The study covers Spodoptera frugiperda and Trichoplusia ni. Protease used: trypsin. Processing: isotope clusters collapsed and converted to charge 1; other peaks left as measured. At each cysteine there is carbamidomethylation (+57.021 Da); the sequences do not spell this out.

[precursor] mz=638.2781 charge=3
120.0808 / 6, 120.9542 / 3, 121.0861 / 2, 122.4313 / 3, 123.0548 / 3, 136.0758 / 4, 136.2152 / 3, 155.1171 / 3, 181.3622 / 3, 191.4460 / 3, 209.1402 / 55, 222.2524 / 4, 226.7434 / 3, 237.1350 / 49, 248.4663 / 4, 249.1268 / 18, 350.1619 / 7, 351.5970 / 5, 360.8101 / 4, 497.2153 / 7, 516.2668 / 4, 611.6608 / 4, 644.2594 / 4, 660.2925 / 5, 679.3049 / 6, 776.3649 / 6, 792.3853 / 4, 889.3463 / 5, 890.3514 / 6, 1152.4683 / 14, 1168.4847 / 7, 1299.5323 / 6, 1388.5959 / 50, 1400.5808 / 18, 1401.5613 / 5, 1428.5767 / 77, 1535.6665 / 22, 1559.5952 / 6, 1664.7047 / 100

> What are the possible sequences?
HVMEYNDLRDDFEMV
Reliability: 99%

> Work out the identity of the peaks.
249.13: y2, 237.14: b2, 497.22: b4, 660.29: b5, 889.35: b7, 1388.60: b11, 1535.67: b12, 1664.70: b13, 350.16: b3-H2O, 209.14: a2, 120.08: imm. F, 136.08: imm. Y

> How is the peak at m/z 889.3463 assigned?
For m/z 889.3463, the assignment is b7: the first 7 residues (HVMEYND), charge 1+.

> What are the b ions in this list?
b2, b4, b5, b7, b11, b12 and b13.

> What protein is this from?
U3 small nucleolar ribonucleoprotein protein IMP3 (LOC113493674, A0A7E5VGL8, Trichoplusia ni), residues 168 to 182.